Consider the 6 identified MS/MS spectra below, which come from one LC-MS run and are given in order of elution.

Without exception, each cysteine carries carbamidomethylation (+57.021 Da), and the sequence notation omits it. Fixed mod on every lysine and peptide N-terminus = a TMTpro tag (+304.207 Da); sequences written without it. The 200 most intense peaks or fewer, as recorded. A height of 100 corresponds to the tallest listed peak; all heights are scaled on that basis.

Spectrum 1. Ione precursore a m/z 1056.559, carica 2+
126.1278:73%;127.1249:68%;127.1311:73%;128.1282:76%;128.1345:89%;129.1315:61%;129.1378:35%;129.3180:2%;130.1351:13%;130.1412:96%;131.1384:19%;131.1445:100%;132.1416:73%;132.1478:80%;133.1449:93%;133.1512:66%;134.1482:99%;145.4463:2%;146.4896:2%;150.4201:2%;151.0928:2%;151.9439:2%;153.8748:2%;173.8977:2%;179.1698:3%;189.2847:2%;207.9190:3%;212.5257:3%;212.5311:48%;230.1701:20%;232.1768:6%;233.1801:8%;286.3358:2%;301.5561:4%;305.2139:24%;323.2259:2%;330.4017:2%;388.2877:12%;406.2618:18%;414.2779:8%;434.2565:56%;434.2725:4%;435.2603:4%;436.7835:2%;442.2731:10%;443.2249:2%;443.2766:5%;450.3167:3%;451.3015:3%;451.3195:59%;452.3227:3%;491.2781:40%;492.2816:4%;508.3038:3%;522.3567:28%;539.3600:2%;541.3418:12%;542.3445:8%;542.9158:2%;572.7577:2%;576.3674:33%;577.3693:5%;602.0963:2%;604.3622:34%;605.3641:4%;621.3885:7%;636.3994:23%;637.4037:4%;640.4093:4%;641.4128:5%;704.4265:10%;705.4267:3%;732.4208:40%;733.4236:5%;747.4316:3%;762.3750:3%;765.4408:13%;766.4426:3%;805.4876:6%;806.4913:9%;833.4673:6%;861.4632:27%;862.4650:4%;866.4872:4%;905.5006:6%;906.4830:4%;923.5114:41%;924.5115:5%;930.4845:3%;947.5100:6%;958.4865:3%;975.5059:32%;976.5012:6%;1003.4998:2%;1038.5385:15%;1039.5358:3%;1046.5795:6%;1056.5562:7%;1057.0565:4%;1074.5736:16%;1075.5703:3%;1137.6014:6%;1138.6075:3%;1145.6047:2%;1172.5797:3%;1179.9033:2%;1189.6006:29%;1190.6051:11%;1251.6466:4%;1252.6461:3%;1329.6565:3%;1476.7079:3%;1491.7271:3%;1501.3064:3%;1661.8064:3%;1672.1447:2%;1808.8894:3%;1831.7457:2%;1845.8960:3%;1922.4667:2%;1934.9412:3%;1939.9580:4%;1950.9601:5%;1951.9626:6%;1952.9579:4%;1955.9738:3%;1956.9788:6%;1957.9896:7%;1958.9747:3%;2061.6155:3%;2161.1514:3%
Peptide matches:
1. EGLQENVDGTENAK (99%)
Chemical formula: C76[13C]14H148N20[15N]4O33
Theoretical neutral mass: 2111.0992 Da
Intensity explained: 86%
Cleavages seen: 13 of 13
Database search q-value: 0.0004
Ions assigned:
- 126.1278: reporter
- 127.1249: reporter
- 127.1311: reporter
- 128.1282: reporter
- 128.1345: reporter
- 129.1315: reporter
- 129.1378: reporter
- 130.1351: reporter
- 130.1412: reporter
- 131.1384: reporter
- 131.1445: reporter
- 132.1416: reporter
- 132.1478: reporter
- 133.1449: reporter
- 133.1512: reporter
- 134.1482: reporter
- 305.2139: tag ion
- 406.2618: a1
- 434.2565: b1
- 435.2603: b1+i
- 451.3195: y1
- 452.3227: y1+i
- 491.2781: b2
- 492.2816: b2+i
- 522.3567: y2
- 576.3674: a3
- 577.3693: a3+i
- 604.3622: b3
- 605.3641: b3+i
- 636.3994: y3
- 637.4037: y3+i
- 704.4265: a4
- 705.4267: a4+i
- 732.4208: b4
- 733.4236: b4+i
- 747.4316: y4-H2O
- 765.4408: y4
- 766.4426: y4+i
- 833.4673: a5
- 861.4632: b5
- 862.4650: b5+i
- 866.4872: y5
- 905.5006: y6-H2O
- 906.4830: y6-NH3
- 923.5114: y6
- 924.5115: y6+i
- 947.5100: a6
- 958.4865: b6-NH3
- 975.5059: b6
- 976.5012: b6+i
- 1038.5385: y7
- 1039.5358: y7+i
- 1046.5795: a7
- 1056.5562: precursor²⁺
- 1057.0565: precursor²⁺+i
- 1074.5736: b7
- 1075.5703: b7+i
- 1137.6014: y8
- 1138.6075: y8+i
- 1172.5797: b8-NH3
- 1189.6006: b8
- 1190.6051: b8+i
- 1251.6466: y9
- 1252.6461: y9+i
- 1329.6565: b10-H2O
- 1476.7079: b11
- 1491.7271: y11-NH3
- 1661.8064: b13

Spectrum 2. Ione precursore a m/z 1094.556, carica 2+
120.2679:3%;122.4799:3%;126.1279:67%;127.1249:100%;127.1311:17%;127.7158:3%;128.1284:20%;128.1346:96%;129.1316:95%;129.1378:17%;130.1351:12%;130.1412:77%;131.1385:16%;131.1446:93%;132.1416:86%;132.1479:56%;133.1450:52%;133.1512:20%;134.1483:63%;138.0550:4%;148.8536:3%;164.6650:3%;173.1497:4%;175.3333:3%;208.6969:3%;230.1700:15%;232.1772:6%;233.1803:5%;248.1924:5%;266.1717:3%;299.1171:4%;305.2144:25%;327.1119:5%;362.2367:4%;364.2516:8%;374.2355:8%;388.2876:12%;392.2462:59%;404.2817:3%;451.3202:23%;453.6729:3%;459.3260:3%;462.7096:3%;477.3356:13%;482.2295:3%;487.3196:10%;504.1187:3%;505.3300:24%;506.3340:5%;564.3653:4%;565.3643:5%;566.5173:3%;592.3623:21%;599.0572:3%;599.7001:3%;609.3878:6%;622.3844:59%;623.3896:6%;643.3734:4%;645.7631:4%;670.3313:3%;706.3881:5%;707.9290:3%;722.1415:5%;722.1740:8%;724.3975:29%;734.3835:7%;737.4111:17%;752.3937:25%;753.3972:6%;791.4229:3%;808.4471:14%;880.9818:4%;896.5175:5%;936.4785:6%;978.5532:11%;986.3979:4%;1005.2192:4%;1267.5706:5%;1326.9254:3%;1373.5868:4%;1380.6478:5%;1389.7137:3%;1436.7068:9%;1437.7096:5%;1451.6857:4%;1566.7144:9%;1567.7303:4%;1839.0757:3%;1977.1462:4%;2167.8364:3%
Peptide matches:
1. SISCPSCNGLADGNK (99%)
Chemical formula: C77[13C]14H152N22[15N]4O31S2
Theoretical neutral mass: 2187.0909 Da
Intensity explained: 87%
Cleavages seen: 13 of 14
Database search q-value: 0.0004
Ions assigned:
- 126.1279: reporter
- 127.1249: reporter
- 127.1311: reporter
- 128.1284: reporter
- 128.1346: reporter
- 129.1316: reporter
- 129.1378: reporter
- 130.1351: reporter
- 130.1412: reporter
- 131.1385: reporter
- 131.1446: reporter
- 132.1416: reporter
- 132.1479: reporter
- 133.1450: reporter
- 133.1512: reporter
- 134.1483: reporter
- 305.2144: tag ion
- 364.2516: a1
- 392.2462: b1
- 451.3202: y1
- 477.3356: a2
- 487.3196: b2-H2O
- 505.3300: b2
- 506.3340: b2+i
- 564.3653: a3
- 565.3643: y2
- 592.3623: b3
- 622.3844: y3
- 623.3896: y3+i
- 670.3313: y10²⁺
- 724.3975: a4
- 734.3835: b4-H2O
- 737.4111: y4
- 752.3937: b4
- 753.3972: b4+i
- 791.4229: y5-NH3
- 808.4471: y5
- 936.4785: b6
- 978.5532: y7
- 1267.5706: b9
- 1380.6478: b10
- 1436.7068: y11
- 1437.7096: y11+i
- 1451.6857: b11
- 1566.7144: b12
- 1567.7303: b12+i

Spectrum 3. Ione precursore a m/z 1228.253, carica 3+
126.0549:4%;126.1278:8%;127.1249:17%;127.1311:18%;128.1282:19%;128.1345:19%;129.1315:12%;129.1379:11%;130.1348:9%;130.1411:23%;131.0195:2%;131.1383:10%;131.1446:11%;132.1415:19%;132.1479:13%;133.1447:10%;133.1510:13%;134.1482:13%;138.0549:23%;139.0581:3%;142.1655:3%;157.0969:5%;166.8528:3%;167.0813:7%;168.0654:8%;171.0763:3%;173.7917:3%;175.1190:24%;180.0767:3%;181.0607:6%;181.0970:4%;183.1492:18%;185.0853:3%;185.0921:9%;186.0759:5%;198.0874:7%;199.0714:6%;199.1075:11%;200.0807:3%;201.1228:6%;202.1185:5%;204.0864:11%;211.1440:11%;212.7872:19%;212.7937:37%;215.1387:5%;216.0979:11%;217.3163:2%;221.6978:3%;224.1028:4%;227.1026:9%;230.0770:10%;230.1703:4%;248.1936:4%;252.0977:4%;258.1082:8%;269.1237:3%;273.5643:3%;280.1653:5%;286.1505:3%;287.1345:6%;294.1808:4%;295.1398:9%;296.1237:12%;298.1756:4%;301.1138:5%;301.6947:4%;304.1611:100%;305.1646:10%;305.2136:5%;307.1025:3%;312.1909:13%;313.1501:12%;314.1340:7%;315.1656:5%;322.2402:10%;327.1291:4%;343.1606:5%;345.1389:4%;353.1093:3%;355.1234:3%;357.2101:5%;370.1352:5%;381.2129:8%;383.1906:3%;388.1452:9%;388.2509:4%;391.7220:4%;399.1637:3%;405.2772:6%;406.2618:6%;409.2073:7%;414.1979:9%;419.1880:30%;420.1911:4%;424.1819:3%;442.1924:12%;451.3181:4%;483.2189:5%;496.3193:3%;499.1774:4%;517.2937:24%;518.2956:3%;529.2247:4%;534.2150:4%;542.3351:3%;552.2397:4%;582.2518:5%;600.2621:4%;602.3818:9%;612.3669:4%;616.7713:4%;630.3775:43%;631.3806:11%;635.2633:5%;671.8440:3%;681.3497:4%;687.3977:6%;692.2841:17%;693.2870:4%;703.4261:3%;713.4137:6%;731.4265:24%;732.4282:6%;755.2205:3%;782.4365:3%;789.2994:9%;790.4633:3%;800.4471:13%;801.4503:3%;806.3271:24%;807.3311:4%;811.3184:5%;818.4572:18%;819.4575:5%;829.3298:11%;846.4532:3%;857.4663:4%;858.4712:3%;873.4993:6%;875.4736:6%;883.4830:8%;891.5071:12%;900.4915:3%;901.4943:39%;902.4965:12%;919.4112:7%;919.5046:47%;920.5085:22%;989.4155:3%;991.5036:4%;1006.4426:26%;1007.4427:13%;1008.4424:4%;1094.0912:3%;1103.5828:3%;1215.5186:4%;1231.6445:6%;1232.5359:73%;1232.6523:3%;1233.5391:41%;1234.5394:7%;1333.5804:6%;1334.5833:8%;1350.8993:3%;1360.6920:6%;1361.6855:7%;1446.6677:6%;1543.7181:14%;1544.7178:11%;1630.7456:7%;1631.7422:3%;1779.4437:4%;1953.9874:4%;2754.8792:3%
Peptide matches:
1. M(ox)ELTSTPSQESAGGDLQSPLTPESINGTDDER (90%)
Chemical formula: C144[13C]7H245N39[15N]2O63S
Theoretical neutral mass: 3681.7124 Da
Intensity explained: 66%
Cleavages seen: 14 of 31
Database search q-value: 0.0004
From protein: Homer protein homolog 1 (Homer1, Q9Z214)
Protein's organism: Rattus norvegicus
Ions assigned:
- 126.1278: reporter
- 127.1249: reporter
- 127.1311: reporter
- 128.1282: reporter
- 128.1345: reporter
- 129.1315: reporter
- 129.1379: reporter
- 130.1348: reporter
- 130.1411: reporter
- 131.1383: reporter
- 131.1446: reporter
- 132.1415: reporter
- 132.1479: reporter
- 133.1447: reporter
- 133.1510: reporter
- 134.1482: reporter
- 175.1190: y1
- 198.0874: SAG-H2O internal
- 216.0979: SAG internal
- 230.0770: GGD internal
- 280.1653: SPL-H2O internal
- 286.1505: y2-H2O
- 287.1345: y2-NH3
- 294.1808: PLT-H2O internal
- 295.1398: PSQ-H2O internal
- 296.1237: PES-H2O internal
- 298.1756: SPL internal
- 301.1138: AGGD internal
- 304.1611: y2
- 305.1646: y2+i
- 305.2136: tag ion
- 312.1909: PLT internal
- 313.1501: PSQ internal
- 314.1340: PES internal
- 315.1656: SIN internal
- 327.1291: SQE-H2O internal
- 343.1606: GGDL internal
- 345.1389: SQE internal
- 388.1452: NGTD internal
- 414.1979: TPSQ internal
- 419.1880: y3
- 420.1911: y3+i
- 442.1924: PSQE internal
- 517.2937: b2-CH4SO
- 518.2956: b2-CH4SO+i
- 529.2247: PSQES internal
- 534.2150: y4
- 600.2621: PSQESA internal
- 616.7713: y11²⁺
- 630.3775: b3-CH4SO
- 631.3806: b3-CH4SO+i
- 635.2633: y5
- 692.2841: y6
- 693.2870: y6+i
- 731.4265: b4-CH4SO
- 732.4282: b4-CH4SO+i
- 789.2994: y7-NH3
- 806.3271: y7
- 807.3311: y7+i
- 818.4572: b5-CH4SO
- 819.4575: b5-CH4SO+i
- 919.4112: y8
- 919.5046: b6-CH4SO
- 920.5085: b6-CH4SO+i
- 989.4155: y9-NH3
- 1006.4426: y9
- 1007.4427: y9+i
- 1008.4424: y9+2i
- 1103.5828: b8-CH4SO
- 1215.5186: y11-NH3
- 1231.6445: b9-CH4SO
- 1232.5359: y11
- 1232.6523: b9-CH4SO+i
- 1233.5391: y11+i
- 1234.5394: y11+2i
- 1333.5804: y12
- 1334.5833: y12+i
- 1360.6920: b10-CH4SO
- 1361.6855: b10-CH4SO+i
- 1446.6677: y13
- 1543.7181: y14
- 1544.7178: y14+i
- 1630.7456: y15
- 1631.7422: y15+i

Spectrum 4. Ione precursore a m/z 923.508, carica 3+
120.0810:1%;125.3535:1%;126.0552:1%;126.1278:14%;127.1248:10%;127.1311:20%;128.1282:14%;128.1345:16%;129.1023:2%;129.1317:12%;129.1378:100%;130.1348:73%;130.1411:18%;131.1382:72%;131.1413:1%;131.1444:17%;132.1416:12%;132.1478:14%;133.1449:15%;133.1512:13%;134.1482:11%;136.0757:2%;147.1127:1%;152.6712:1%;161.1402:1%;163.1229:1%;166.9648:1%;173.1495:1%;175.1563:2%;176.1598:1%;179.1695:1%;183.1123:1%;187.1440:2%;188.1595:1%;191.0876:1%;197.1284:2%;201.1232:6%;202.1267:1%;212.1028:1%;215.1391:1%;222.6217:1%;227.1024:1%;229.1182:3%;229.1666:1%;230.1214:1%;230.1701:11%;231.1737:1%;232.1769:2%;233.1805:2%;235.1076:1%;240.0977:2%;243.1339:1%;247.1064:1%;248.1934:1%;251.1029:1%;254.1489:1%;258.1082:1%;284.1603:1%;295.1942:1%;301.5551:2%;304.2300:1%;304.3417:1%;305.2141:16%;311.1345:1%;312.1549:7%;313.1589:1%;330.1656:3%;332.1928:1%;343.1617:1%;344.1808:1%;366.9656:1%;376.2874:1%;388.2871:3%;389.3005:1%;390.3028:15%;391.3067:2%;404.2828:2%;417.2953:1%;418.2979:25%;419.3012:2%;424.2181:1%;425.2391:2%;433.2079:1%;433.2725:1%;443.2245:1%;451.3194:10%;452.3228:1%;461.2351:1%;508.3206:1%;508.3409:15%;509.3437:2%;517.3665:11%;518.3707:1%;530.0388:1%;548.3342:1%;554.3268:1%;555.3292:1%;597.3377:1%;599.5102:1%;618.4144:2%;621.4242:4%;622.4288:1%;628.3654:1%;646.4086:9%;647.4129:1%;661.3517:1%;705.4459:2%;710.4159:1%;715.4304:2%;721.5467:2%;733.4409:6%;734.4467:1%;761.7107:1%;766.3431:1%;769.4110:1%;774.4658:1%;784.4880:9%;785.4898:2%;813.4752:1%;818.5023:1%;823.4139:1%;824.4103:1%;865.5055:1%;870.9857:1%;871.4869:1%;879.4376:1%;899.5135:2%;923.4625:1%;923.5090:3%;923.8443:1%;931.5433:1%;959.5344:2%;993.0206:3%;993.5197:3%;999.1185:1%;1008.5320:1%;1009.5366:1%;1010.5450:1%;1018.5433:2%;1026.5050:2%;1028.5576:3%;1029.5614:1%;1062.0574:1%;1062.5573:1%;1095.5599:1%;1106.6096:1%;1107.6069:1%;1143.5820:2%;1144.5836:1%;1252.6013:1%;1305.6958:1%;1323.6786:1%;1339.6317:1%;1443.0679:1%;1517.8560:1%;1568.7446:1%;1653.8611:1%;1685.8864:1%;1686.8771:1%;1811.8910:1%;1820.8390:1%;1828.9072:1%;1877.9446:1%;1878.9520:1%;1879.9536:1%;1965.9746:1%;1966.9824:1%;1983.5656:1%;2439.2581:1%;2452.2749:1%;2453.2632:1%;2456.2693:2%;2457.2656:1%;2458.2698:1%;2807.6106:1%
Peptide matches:
1. IVESPEFSKDEDYLGK (99%)
Chemical formula: C107[13C]21H201N21[15N]6O39
Theoretical neutral mass: 2767.5102 Da
Intensity explained: 83%
Cleavages seen: 13 of 15
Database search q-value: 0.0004
From protein: SEC23-interacting protein (Sec23ip, A6IA18)
Protein's organism: Rattus norvegicus
Ions assigned:
- 120.0810: Imm-F
- 126.1278: reporter
- 127.1248: reporter
- 127.1311: reporter
- 128.1282: reporter
- 128.1345: reporter
- 129.1317: reporter
- 129.1378: reporter
- 130.1348: reporter
- 130.1411: reporter
- 131.1382: reporter
- 131.1413: reporter
- 131.1444: reporter
- 132.1416: reporter
- 132.1478: reporter
- 133.1449: reporter
- 133.1512: reporter
- 134.1482: reporter
- 136.0757: Imm-Y
- 201.1232: VE-CO internal
- 202.1267: VE-CO internal+i
- 227.1024: PE internal
- 229.1182: VE internal
- 230.1214: VE internal+i
- 235.1076: FS internal
- 305.2141: tag ion
- 390.3028: a1
- 391.3067: a1+i
- 418.2979: b1
- 419.3012: b1+i
- 451.3194: y1
- 452.3228: y1+i
- 508.3409: y2
- 509.3437: y2+i
- 517.3665: b2
- 518.3707: b2+i
- 548.3342: KD internal
- 618.4144: a3
- 621.4242: y3
- 622.4288: y3+i
- 646.4086: b3
- 647.4129: b3+i
- 705.4459: a4
- 715.4304: b4-H2O
- 733.4409: b4
- 734.4467: b4+i
- 784.4880: y4
- 785.4898: y4+i
- 813.4752: b9²⁺
- 870.9857: b10²⁺
- 871.4869: b10²⁺+i
- 899.5135: y5
- 923.5090: precursor³⁺
- 923.8443: precursor³⁺+i
- 931.5433: a6
- 959.5344: b6
- 993.0206: b12²⁺
- 993.5197: b12²⁺+i
- 1008.5320: PEFSKD internal
- 1009.5366: PEFSKD internal+i
- 1010.5450: PEFSKD internal+2i
- 1018.5433: y12²⁺
- 1028.5576: y6
- 1029.5614: y6+i
- 1062.0574: y13²⁺
- 1062.5573: y13²⁺+i
- 1106.6096: b7
- 1107.6069: b7+i
- 1143.5820: y7
- 1144.5836: y7+i

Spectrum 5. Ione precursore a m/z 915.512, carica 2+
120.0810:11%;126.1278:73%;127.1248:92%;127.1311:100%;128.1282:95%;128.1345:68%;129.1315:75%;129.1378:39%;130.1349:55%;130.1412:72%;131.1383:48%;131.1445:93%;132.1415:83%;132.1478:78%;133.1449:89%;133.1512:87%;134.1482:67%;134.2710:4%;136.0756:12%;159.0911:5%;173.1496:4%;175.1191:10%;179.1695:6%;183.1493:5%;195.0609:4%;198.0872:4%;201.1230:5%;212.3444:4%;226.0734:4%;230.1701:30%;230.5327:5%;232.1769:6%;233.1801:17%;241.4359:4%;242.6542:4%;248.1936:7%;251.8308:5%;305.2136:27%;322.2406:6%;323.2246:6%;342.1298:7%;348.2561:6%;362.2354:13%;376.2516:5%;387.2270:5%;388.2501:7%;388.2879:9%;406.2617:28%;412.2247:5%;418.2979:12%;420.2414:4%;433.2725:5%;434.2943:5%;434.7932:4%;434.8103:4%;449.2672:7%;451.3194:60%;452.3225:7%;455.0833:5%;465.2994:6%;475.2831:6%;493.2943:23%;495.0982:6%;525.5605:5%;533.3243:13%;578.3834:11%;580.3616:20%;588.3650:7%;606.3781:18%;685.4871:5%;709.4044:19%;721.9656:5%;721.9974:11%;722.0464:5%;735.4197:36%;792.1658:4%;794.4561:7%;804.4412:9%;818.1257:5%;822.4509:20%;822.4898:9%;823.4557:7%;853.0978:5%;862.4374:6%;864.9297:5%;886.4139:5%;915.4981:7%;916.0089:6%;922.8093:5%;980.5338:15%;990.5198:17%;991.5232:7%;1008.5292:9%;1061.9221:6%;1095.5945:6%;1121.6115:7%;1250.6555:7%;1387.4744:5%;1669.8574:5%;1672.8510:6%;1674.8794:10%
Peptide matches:
1. TSIESWIEEK (99%)
Chemical formula: C70[13C]14H134N14[15N]4O26
Theoretical neutral mass: 1829.0068 Da
Intensity explained: 81%
Cleavages seen: 9 of 9
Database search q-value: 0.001
From protein: Palmitoyltransferase (Zdhhc6, A0ABK0LDC0)
Protein's organism: Rattus norvegicus
Ions assigned:
- 126.1278: reporter
- 127.1248: reporter
- 127.1311: reporter
- 128.1282: reporter
- 128.1345: reporter
- 129.1315: reporter
- 129.1378: reporter
- 130.1349: reporter
- 130.1412: reporter
- 131.1383: reporter
- 131.1445: reporter
- 132.1415: reporter
- 132.1478: reporter
- 133.1449: reporter
- 133.1512: reporter
- 134.1482: reporter
- 159.0911: Imm-W
- 201.1230: SI internal
- 305.2136: tag ion
- 406.2617: b1
- 434.2943: y1-NH3
- 451.3194: y1
- 452.3225: y1+i
- 465.2994: a2
- 475.2831: b2-H2O
- 493.2943: b2
- 578.3834: a3
- 580.3616: y2
- 588.3650: b3-H2O
- 606.3781: b3
- 709.4044: y3
- 735.4197: b4
- 794.4561: a5
- 804.4412: b5-H2O
- 822.4509: b5
- 822.4898: y4
- 823.4557: b5+i
- 980.5338: a6
- 990.5198: b6-H2O
- 991.5232: b6-H2O+i
- 1008.5292: b6
- 1095.5945: y6
- 1121.6115: b7
- 1250.6555: b8

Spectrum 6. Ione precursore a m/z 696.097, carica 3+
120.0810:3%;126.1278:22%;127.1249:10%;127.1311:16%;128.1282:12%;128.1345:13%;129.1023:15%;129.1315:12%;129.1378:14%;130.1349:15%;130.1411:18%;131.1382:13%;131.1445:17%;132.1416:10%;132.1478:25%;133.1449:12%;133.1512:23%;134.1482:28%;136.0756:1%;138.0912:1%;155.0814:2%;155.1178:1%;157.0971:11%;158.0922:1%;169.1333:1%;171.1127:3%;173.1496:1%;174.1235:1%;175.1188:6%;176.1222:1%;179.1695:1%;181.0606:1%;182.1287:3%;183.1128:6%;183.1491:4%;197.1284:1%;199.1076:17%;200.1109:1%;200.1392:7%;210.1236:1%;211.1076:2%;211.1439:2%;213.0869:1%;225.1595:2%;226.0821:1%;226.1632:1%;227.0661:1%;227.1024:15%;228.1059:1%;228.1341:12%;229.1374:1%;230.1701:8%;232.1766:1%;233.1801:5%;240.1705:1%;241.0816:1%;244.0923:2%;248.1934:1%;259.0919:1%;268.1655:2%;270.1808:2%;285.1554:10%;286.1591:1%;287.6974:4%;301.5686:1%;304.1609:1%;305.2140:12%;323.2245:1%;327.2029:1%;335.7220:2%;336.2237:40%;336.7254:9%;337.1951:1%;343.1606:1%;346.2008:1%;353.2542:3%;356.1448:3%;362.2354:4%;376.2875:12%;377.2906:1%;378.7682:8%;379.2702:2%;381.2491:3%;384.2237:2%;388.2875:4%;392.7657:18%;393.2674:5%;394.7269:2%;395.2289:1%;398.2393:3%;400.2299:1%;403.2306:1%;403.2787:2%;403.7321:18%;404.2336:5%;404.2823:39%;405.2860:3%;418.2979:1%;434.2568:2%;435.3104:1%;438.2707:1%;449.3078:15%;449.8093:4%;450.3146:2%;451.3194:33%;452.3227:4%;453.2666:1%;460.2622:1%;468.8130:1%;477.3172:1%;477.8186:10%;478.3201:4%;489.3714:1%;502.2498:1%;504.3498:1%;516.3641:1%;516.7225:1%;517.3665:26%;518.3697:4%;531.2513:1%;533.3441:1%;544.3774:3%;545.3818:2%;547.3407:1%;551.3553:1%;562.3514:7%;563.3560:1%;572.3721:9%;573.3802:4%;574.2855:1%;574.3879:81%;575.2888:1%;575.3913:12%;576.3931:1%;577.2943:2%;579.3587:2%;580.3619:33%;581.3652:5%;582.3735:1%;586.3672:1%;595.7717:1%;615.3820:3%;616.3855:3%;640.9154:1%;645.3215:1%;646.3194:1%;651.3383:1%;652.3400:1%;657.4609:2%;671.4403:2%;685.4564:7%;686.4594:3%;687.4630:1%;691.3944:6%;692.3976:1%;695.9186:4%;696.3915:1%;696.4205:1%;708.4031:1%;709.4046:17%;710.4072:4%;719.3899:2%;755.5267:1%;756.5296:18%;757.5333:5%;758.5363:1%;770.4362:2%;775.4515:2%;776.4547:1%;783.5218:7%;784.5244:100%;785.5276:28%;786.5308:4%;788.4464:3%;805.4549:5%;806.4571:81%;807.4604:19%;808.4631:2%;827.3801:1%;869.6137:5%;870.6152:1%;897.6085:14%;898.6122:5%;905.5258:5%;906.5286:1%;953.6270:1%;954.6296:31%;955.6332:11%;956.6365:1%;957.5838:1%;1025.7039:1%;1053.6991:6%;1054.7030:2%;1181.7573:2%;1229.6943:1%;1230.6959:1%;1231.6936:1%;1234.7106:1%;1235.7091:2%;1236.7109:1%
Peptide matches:
1. VLGPLIGVQVPEEK (99%)
Chemical formula: C84[13C]14H166N18[15N]4O26
Theoretical neutral mass: 2085.2695 Da
Intensity explained: 78%
Cleavages seen: 13 of 13
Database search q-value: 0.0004
From protein: Glutathione S-transferase theta-2 (Gstt2, P30713)
Protein's organism: Rattus norvegicus
Ions assigned:
- 126.1278: reporter
- 127.1249: reporter
- 127.1311: reporter
- 128.1282: reporter
- 128.1345: reporter
- 129.1023: GV-CO internal
- 129.1315: reporter
- 129.1378: reporter
- 130.1349: reporter
- 130.1411: reporter
- 131.1382: reporter
- 131.1445: reporter
- 132.1416: reporter
- 132.1478: reporter
- 133.1449: reporter
- 133.1512: reporter
- 134.1482: reporter
- 155.0814: GP internal
- 157.0971: GV internal
- 169.1333: VP-CO internal
- 171.1127: LG internal
- 183.1491: PL-CO internal
- 197.1284: VP internal
- 199.1076: PE-CO internal
- 200.1109: PE-CO internal+i
- 200.1392: VQ-CO internal
- 211.1439: PL internal
- 227.1024: PE internal
- 228.1059: PE internal+i
- 228.1341: VQ internal
- 229.1374: VQ internal+i
- 241.0816: EE-H2O internal
- 259.0919: EE internal
- 268.1655: LGP internal
- 270.1808: IGV internal
- 285.1554: GVQ internal
- 286.1591: GVQ internal+i
- 305.2140: tag ion
- 327.2029: VQV internal
- 346.2008: y3-H2O²⁺
- 356.1448: PEE internal
- 376.2875: a1
- 377.2906: a1+i
- 381.2491: LGPL internal
- 384.2237: GVQV internal
- 394.7269: y4-H2O²⁺
- 395.2289: y4-H2O²⁺+i
- 398.2393: IGVQ internal
- 403.7321: y4²⁺
- 404.2336: y4²⁺+i
- 404.2823: b1
- 405.2860: b1+i
- 451.3194: y1
- 452.3227: y1+i
- 453.2666: y5²⁺
- 489.3714: a2
- 517.3665: b2
- 518.3697: b2+i
- 562.3514: y2-H2O
- 563.3560: y2-H2O+i
- 574.3879: b3
- 575.3913: b3+i
- 576.3931: b3+2i
- 580.3619: y2
- 581.3652: y2+i
- 582.3735: y2+2i
- 671.4403: b4
- 691.3944: y3-H2O
- 692.3976: y3-H2O+i
- 709.4046: y3
- 710.4072: y3+i
- 756.5296: a5
- 757.5333: a5+i
- 758.5363: a5+2i
- 784.5244: b5
- 785.5276: b5+i
- 786.5308: b5+2i
- 788.4464: y4-H2O
- 806.4571: y4
- 807.4604: y4+i
- 808.4631: y4+2i
- 869.6137: a6
- 870.6152: a6+i
- 897.6085: b6
- 898.6122: b6+i
- 905.5258: y5
- 906.5286: y5+i
- 954.6296: b7
- 955.6332: b7+i
- 956.6365: b7+2i
- 1025.7039: a8
- 1053.6991: b8
- 1054.7030: b8+i
- 1181.7573: b9

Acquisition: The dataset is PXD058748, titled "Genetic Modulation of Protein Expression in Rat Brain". The sample was obtained from Rattus norvegicus. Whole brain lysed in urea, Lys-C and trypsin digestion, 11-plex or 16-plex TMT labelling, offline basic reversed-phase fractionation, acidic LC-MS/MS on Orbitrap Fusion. Experimental condition: material: whole brain. Proteins were proteolysed with trypsin. Mass spectrometer: Orbitrap Fusion. Fragmentation method: HCD.